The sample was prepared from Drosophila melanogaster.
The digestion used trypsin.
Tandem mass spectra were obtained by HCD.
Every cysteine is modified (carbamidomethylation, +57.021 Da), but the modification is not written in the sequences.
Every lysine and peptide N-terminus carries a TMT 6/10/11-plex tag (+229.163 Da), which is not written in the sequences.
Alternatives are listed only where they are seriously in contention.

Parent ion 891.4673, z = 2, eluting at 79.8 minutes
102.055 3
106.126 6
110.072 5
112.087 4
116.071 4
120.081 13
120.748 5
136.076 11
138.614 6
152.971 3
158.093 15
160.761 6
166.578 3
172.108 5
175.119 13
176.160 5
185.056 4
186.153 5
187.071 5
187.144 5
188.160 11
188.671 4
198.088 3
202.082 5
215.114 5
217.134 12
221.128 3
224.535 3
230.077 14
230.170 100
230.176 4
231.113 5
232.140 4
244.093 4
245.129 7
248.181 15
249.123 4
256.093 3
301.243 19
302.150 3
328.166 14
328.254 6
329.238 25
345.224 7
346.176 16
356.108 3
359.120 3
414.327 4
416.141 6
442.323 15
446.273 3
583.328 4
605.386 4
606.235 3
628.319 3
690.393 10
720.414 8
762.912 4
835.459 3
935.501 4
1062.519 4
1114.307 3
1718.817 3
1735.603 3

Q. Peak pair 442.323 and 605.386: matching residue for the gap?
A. Spacing 163.063 -> tyrosine (Y), residue mass 163.063.

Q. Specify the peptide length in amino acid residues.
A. 13 amino acid residues.

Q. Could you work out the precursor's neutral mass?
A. The neutral mass is 1780.920 Da, from (m/z − 1.00728) × 2.

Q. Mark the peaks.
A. 175.119 -> y(1) +R | 232.140 -> y(2) +G | 345.224 -> y(3) +I | 446.273 -> y(4) +T | 690.393 -> y(6) +PF | 1062.519 -> y(9) +NEE | 329.238 -> b(1) +V | 442.323 -> b(2) +I | 605.386 -> b(3) +Y | 720.414 -> b(4) +D | 158.093 -> y(1)-NH3 | 215.114 -> y(2)-NH3 | 301.243 -> a(1) | 414.327 -> a(2) | 328.166 -> internal PFT-H2O | 346.176 -> internal PFT | 359.120 -> internal DNE | 102.055 -> immonium E | 112.087 -> immonium R-NH3 | 120.081 -> immonium F | 136.076 -> immonium Y | 230.170 -> tag ion

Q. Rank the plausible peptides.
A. VIYDNEEPFTIGR
Estimated confidence: 0.99

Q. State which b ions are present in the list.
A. b1, b2, b3 and b4.

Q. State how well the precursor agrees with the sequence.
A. From the calculated m/z, 891.4672, an error of +0.1 ppm follows.